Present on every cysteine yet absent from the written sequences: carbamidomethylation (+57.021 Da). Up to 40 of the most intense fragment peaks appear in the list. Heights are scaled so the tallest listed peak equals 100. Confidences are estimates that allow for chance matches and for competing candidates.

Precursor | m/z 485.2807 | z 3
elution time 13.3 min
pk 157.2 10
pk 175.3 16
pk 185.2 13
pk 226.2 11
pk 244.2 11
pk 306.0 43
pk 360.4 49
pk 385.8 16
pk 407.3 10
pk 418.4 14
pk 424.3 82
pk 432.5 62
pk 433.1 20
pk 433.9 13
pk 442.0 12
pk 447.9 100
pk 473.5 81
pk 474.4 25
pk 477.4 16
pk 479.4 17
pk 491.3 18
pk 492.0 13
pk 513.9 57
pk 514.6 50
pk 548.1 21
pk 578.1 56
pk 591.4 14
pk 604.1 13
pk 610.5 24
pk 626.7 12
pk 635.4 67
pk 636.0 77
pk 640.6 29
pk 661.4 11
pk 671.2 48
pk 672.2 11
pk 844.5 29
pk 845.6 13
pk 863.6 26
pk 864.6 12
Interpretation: LADKYPGVHIGKR (prob. 99%)
Modified residues: none; Precursor mass error: +0.1 ppm; Share of listed intensity explained: 76%; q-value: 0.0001; Protein's organism: Rattus norvegicus; Measured neutral mass: 1452.820 Da
Marked peaks:
pk 157.2 10 "y1-H2O+ or a2+"
pk 175.3 16 "y1+"
pk 185.2 13 "b2+"
pk 226.2 11 "unassigned"
pk 244.2 11 "unassigned"
pk 306.0 43 "y5++"
pk 360.4 49 "y3+"
pk 385.8 16 "y10+++"
pk 407.3 10 "unassigned"
pk 418.4 14 "unassigned"
pk 424.3 82 "y11+++"
pk 432.5 62 "y8++"
pk 433.1 20 "unassigned"
pk 433.9 13 "unassigned"
pk 442.0 12 "unassigned"
pk 447.9 100 "y12+++"
pk 473.5 81 "y4+"
pk 474.4 25 "y4+ iso1"
pk 477.4 16 "unassigned"
pk 479.4 17 "precursor-H2O+++"
pk 491.3 18 "b9++"
pk 492.0 13 "unassigned"
pk 513.9 57 "y9++"
pk 514.6 50 "unassigned"
pk 548.1 21 "b10++"
pk 578.1 56 "y10++"
pk 591.4 14 "b5+"
pk 604.1 13 "unassigned"
pk 610.5 24 "y5+"
pk 626.7 12 "unassigned"
pk 635.4 67 "y11++"
pk 636.0 77 "unassigned"
pk 640.6 29 "b12++"
pk 661.4 11 "unassigned"
pk 671.2 48 "y12++"
pk 672.2 11 "unassigned"
pk 844.5 29 "b8+"
pk 845.6 13 "b8+ iso1"
pk 863.6 26 "y8+"
pk 864.6 12 "y8+ iso1"

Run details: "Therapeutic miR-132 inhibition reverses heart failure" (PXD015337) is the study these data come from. The sample analysed here came from Rattus norvegicus. Sample conditions: material: neonatal rat cardiomyocytes, membrane protein fraction. The digestion used trypsin. Acquisition instrument: Orbitrap Fusion Lumos. The fragment scans are low resolution (about ±0.5 m/z).